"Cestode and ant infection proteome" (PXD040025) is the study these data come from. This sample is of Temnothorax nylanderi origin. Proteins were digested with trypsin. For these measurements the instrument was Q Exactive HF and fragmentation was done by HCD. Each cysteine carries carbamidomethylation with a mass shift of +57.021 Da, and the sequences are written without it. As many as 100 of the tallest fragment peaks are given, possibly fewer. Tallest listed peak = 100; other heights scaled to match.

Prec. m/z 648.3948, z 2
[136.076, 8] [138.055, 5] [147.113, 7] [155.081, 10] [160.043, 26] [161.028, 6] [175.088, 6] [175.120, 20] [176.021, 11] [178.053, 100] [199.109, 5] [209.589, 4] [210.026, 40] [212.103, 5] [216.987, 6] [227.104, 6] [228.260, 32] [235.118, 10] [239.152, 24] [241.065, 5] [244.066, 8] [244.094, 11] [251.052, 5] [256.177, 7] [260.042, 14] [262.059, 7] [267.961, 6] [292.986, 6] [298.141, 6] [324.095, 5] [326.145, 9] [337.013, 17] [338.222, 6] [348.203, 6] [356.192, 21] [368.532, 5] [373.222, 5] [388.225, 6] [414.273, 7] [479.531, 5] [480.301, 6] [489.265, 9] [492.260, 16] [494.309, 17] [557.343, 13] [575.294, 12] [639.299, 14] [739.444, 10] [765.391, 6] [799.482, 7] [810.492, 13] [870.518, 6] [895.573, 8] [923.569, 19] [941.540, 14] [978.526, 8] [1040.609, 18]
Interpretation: VRVAAIEALPTR (0.99)
Mods: none; Chemical formula: C57H102N18O16; Calculated mass: 1294.7721 Da; Error: +2.3 ppm; Share of listed intensity explained: 28%; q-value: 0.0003; Precursor neutral mass: 1294.775 Da; Residues whose order the peaks leave open: V1-R2, I6-E7, P10-T11
Assignments:
ion	m/z
y1	175.120
y3	373.222
y5	557.343
y7	799.482
y8	870.518
y9	941.540
y10	1040.609
b2	256.177
b7	739.444
b8	810.492
b9	923.569
y3-NH3	356.192
b2-NH3	239.152
b3-NH3	338.222
b5-NH3	480.301
a9	895.573